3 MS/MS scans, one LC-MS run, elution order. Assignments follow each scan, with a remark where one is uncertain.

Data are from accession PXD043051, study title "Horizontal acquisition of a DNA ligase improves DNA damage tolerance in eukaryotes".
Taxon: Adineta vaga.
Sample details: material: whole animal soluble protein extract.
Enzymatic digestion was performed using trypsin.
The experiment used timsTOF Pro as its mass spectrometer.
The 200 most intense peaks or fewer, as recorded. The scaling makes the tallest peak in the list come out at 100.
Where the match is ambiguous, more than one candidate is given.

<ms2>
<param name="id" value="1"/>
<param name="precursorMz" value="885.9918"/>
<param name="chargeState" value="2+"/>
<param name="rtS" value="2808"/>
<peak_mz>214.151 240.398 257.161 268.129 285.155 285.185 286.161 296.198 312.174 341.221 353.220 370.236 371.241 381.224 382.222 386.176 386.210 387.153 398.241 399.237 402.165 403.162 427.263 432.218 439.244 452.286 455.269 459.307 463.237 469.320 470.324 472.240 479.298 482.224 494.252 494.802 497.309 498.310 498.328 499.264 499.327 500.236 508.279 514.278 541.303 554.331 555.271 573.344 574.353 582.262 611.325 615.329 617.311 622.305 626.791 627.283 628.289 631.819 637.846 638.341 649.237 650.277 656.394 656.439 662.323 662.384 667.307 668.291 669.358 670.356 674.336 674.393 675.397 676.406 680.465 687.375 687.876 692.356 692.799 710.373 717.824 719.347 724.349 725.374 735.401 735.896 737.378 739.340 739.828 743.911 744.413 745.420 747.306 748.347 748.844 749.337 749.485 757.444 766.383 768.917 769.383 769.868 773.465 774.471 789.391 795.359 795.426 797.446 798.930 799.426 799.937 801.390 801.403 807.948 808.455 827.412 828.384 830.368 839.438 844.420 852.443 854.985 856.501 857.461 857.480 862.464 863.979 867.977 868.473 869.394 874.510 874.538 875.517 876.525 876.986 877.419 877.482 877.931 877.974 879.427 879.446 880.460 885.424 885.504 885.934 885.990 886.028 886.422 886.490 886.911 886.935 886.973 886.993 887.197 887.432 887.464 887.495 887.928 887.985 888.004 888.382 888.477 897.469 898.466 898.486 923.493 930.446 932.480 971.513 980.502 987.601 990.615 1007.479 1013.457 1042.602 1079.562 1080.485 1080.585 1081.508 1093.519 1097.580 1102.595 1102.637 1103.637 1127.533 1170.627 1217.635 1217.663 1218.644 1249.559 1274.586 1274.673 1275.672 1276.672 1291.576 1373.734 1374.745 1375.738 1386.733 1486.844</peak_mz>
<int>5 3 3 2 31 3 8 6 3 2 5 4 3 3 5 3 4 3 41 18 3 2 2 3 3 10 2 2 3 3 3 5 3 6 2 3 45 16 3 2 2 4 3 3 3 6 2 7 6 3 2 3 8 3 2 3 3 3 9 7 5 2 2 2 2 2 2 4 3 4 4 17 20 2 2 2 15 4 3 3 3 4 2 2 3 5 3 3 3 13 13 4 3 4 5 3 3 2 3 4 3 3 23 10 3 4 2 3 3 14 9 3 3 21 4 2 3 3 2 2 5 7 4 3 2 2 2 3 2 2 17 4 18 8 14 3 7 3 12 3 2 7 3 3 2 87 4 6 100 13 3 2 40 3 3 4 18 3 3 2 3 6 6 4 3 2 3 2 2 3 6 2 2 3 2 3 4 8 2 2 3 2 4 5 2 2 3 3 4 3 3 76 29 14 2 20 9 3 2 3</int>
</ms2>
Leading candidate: GVQLVGDDLTVTNVK[Carbamidomethyl]R
P(correct): 0.70
Alternative assignments: none
Assignments: 257.161 a3, 268.129 b3-NH3, 285.155 b3, 286.161 b3 isotope, 341.221 int VQL, 387.153 int VGDD, 398.241 b4, 399.237 int NVK[Carbamidomethyl], 459.307 y3, 479.298 b5-H2O, 497.309 b5, 498.310 b5 isotope, 554.331 b6, 573.344 y4, 637.846 y11²⁺, 656.394 y5-H2O, 669.358 b7, 674.393 y5, 687.375 y12²⁺, 735.401 y13-NH3²⁺, 735.896 y13-NH3²⁺ isotope, 743.911 y13²⁺, 744.413 y13²⁺ isotope, 766.383 b8-H2O, 773.465 y6, 774.471 y6 isotope, 798.930 b15²⁺, 799.426 y14-NH3²⁺, 807.948 y14²⁺, 808.455 y14²⁺ isotope, 856.501 y7-H2O, 857.480 y15²⁺, 874.510 y7, 875.517 y7 isotope, 876.525 y7 2nd isotope, 876.986 precursor-H2O²⁺, 877.482 precursor-H2O²⁺ isotope, 879.446 b9-H2O, 880.460 b9-NH3, 885.990 precursor²⁺, 886.490 precursor²⁺ isotope, 897.469 b9, 898.466 b9 isotope, 980.502 b10-H2O, 987.601 y8, 1079.562 b11-H2O, 1097.580 b11, 1102.637 y9, 1103.637 y9 isotope, 1217.635 y10, 1218.644 y10 isotope, 1274.673 y11, 1275.672 y11 isotope, 1276.672 y11 2nd isotope, 1373.734 y12, 1374.745 y12 isotope, 1375.738 y12 2nd isotope, 1486.844 y13

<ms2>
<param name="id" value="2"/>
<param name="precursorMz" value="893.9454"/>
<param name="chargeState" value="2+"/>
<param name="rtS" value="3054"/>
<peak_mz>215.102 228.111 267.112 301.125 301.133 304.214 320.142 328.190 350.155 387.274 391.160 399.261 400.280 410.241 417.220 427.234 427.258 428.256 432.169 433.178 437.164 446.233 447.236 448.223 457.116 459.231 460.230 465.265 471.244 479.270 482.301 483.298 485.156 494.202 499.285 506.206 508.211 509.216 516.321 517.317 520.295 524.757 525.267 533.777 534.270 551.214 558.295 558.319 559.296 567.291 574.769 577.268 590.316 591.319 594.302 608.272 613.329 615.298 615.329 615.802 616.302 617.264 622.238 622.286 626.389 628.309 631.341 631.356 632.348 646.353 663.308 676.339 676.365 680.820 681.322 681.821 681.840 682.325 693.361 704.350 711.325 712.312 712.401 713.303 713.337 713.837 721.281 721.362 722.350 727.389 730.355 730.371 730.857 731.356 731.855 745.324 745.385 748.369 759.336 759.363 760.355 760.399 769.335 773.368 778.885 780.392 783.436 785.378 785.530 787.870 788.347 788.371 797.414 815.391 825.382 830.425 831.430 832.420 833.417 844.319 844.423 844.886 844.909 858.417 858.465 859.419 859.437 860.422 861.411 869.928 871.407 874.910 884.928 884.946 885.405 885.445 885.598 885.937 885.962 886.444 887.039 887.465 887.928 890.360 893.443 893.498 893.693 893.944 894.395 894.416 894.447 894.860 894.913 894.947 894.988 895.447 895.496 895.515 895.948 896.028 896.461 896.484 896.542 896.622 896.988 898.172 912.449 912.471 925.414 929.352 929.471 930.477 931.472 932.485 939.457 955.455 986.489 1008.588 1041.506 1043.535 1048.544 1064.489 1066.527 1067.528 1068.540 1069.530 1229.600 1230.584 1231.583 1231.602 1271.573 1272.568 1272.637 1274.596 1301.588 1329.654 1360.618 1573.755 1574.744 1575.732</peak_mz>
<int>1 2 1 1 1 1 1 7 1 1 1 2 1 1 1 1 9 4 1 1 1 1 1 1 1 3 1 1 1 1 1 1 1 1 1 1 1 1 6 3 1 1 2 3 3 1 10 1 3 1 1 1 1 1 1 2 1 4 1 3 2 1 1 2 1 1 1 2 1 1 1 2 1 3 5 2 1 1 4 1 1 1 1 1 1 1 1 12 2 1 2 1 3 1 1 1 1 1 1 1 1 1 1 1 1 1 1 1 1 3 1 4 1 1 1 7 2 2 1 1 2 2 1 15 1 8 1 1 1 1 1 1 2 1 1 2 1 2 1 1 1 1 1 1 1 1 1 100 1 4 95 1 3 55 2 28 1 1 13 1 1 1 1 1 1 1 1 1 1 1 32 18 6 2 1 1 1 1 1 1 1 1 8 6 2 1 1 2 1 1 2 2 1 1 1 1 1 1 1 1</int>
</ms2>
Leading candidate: VIDVMYHPSNN[Deamidated]ELVR
P(correct): 0.98
Alternative assignments: none
Modified residues: deamidation on N11
Elemental formula: C78H123N21O25S
Calculated monoisotopic mass: 1785.8720 Da
Precursor mass error: +2.4 ppm
Assignments: 215.102 int DV, 301.133 int YH, 328.190 b3, 387.274 y3, 399.261 a4, 427.258 b4, 432.169 int MYH, 459.231 int IDVM, 460.230 int IDVM isotope, 499.285 y4-NH3, 516.321 y4, 524.757 y9-H2O²⁺, 533.777 y9²⁺, 558.295 b5, 559.296 b5 isotope, 613.329 y5-H2O, 615.298 y10²⁺, 615.802 y10²⁺ isotope, 616.302 y10²⁺ 2nd isotope, 631.341 y5, 680.820 y11²⁺, 681.322 y11²⁺ isotope, 681.821 y11²⁺ 2nd isotope, 682.325 y11²⁺ 3rd isotope, 721.362 b6, 727.389 y6-H2O, 730.355 y12²⁺, 730.857 y12²⁺ isotope, 731.356 y12²⁺ 2nd isotope, 731.855 y12²⁺ 3rd isotope, 745.385 y6, 787.870 y13²⁺, 788.371 y13²⁺ isotope, 815.391 y7-NH3, 830.425 a7, 831.430 a7 isotope, 832.420 y7, 833.417 y7 isotope, 844.423 y14²⁺, 858.417 b7, 859.419 b7 isotope, 860.422 b7 2nd isotope, 884.946 precursor-H2O²⁺, 885.445 precursor-NH3²⁺, 893.944 precursor²⁺, 894.447 precursor²⁺ isotope, 894.947 precursor²⁺ 2nd isotope, 895.447 precursor²⁺ 3rd isotope, 912.449 y8-NH3, 929.471 y8, 930.477 y8 isotope, 955.455 b8, 1066.527 y9, 1067.528 y9 isotope, 1068.540 y9 2nd isotope, 1229.600 y10, 1271.573 b11, 1272.568 b11 isotope, 1360.618 y11, 1574.744 y13

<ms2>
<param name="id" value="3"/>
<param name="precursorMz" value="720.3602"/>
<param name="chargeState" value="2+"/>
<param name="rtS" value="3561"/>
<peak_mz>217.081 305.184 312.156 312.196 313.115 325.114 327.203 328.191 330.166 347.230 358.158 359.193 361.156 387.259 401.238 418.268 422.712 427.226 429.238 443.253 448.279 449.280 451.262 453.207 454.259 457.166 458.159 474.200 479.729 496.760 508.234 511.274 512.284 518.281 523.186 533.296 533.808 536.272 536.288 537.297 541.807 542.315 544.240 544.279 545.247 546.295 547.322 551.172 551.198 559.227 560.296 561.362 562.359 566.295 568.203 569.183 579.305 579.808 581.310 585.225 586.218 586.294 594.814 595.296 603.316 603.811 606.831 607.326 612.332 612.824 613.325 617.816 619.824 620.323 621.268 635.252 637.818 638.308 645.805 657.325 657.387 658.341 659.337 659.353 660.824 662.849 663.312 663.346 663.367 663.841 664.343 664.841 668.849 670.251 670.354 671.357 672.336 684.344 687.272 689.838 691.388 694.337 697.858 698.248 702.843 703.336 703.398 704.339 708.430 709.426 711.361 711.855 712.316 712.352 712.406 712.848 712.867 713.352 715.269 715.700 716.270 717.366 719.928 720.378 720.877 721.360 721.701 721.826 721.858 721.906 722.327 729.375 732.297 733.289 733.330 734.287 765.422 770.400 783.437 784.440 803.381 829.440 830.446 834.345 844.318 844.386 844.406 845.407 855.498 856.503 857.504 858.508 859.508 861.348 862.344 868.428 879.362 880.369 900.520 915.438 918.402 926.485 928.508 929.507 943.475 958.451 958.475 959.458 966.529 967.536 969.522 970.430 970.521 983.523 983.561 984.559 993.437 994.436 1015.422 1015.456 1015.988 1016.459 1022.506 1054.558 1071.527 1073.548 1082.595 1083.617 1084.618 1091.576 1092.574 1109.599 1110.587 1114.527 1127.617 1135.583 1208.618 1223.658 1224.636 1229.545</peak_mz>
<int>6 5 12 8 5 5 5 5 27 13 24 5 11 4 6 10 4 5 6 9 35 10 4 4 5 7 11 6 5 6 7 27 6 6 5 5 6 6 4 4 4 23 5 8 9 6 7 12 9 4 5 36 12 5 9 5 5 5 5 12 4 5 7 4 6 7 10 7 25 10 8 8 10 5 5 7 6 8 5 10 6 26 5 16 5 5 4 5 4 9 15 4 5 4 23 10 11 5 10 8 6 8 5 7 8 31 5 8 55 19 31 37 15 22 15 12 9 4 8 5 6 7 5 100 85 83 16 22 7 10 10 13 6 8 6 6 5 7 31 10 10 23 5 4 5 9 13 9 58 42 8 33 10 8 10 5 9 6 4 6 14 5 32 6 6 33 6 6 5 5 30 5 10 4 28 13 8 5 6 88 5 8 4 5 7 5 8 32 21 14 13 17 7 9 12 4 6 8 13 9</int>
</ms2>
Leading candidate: DT[Dehydrated]NGSQFFITTVK
P(correct): 0.30
Alternative assignments: DTNGS[Dehydrated]QFFITTVK 0.25; D[Dehydrated]TNGSQFFITTVK 0.20; DTNGS[Dehydrated]QFFLTTVK 0.10
Assignments for the leading candidate: 313.115 b3, 347.230 y3, 448.279 y4, 449.280 y4 isotope, 457.166 b5, 536.288 int QFFI, 561.362 y5, 568.203 b6-NH3, 585.225 b6, 612.332 y11-H2O²⁺, 612.824 y11-NH3²⁺, 613.325 y11-NH3²⁺ isotope, 662.849 y12²⁺, 663.346 y12²⁺ isotope, 708.430 y6, 711.361 precursor-H2O²⁺, 711.855 precursor-NH3²⁺, 712.352 precursor-NH3²⁺ isotope, 712.848 precursor-NH3²⁺ 2nd isotope, 713.352 precursor-NH3²⁺ 3rd isotope, 715.269 b7-NH3, 716.270 b7-NH3 isotope, 732.297 b7, 855.498 y7, 856.503 y7 isotope, 857.504 y7 2nd isotope, 861.348 b8-H2O, 862.344 b8-NH3, 879.362 b8, 880.369 b8 isotope, 966.529 y8-NH3, 967.536 y8-NH3 isotope, 983.561 y8, 984.559 y8 isotope, 1109.599 y10-H2O, 1110.587 y10-NH3, 1127.617 y10, 1223.658 y11-H2O, 1224.636 y11-NH3